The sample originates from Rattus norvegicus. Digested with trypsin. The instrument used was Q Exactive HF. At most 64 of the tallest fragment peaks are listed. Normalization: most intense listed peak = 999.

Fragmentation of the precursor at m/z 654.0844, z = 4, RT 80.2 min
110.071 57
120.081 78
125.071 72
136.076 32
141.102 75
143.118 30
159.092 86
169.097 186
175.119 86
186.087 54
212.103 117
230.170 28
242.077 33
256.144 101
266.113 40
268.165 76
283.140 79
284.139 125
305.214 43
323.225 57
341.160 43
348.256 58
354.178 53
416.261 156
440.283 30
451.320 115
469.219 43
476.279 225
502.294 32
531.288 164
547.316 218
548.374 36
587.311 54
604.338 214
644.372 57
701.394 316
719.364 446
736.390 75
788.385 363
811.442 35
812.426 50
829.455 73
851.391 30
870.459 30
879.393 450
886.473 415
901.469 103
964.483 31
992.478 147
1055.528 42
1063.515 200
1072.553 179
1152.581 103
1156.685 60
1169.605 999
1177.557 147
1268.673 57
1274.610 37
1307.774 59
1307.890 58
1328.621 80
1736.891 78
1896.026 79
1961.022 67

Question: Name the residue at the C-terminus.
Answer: R (arginine).

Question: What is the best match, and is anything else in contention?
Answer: (+304.21)-GNAGDC(+57.02)LANPAVPWGQGIDIQR, 0.99

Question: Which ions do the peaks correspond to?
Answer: 141.10 PA-CO internal, 159.09 imm(W), 169.10 PA internal, 175.12 y1, 186.09 NA internal, 212.10 NP internal, 256.14 PW-CO internal, 268.17 PAV internal, 283.14 ANP internal, 284.14 PW internal, 305.21 cleaved tag, 341.16 PWG internal, 354.18 ANPA internal, 416.26 y3, 469.22 PWGQ internal, 476.28 b2, 531.29 y4, 547.32 b3, 587.31 b4-NH3, 604.34 b4, 644.37 y5, 701.39 y6, 719.36 b5, 811.44 y7-H2O, 812.43 y7-NH3, 829.46 y7, 879.39 b6, 886.47 y8, 964.48 a7, 992.48 b7, 1055.53 y9-NH3, 1063.52 b8, 1072.55 y9, 1152.58 y10-NH3, 1169.61 y10, 1177.56 b9, 1268.67 y11, 1274.61 b10, 1328.62 b11-NH3

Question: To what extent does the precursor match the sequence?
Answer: Using the theoretical m/z of 654.0845, one obtains an error of -0.2 ppm.

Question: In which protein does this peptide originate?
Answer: Glutamate receptor 1 (Gria1, P19490), residues 318 to 339.